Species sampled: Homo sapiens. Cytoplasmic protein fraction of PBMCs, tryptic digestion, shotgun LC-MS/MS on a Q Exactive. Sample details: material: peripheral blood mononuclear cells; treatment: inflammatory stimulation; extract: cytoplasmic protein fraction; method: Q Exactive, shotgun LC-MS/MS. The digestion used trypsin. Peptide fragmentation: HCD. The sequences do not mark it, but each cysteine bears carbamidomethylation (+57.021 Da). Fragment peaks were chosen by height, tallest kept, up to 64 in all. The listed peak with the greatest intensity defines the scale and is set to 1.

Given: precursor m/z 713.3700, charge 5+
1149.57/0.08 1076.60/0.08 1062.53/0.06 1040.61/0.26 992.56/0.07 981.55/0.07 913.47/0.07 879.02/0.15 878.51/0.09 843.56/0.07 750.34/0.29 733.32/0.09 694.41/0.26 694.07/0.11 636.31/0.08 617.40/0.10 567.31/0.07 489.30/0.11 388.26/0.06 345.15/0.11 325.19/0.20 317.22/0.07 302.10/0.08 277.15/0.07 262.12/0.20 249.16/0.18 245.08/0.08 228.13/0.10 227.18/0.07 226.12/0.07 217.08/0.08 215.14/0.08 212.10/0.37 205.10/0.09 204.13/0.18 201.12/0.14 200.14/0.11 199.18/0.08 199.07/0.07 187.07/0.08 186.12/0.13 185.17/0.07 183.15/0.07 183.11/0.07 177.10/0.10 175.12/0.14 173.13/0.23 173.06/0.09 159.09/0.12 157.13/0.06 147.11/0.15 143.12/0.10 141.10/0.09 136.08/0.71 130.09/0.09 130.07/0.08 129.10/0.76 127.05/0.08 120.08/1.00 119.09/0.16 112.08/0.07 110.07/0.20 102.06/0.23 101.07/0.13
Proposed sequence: YGKDATNVGDEGGFAPNILEN(+0.98)KEGLELLKTAIGK
Probability: 0.35
Other candidates: YGKDATNVGDEGGFAPN(+0.98)ILENKEGLELLKTAIGK 0.30; YGKDATNVGDEGGFAPNILENKEGLELLKTAIGK with an M+1 precursor 0.10; YGKDATN(+0.98)VGDEGGFAPNILENKEGLELLKTAIGK 0.10
Peak assignments, assuming the first: 147.11 y1, 204.13 y2, 317.22 y3, 388.26 y4, 489.30 y5, 617.40 y6, 843.56 y8, 879.02 y16++, 992.56 y18++, 694.41 y19+++, 1076.60 y20++, 636.31 b6, 750.34 b7, 129.10 y1-H2O, 130.09 y1-NH3, 186.12 y2-H2O, 733.32 b7-NH3, 262.12 internal GGF, 302.10 internal GDE, 325.19 internal PNI, 567.31 internal PNILE, 102.06 immonium E, 120.08 immonium F, 136.08 immonium Y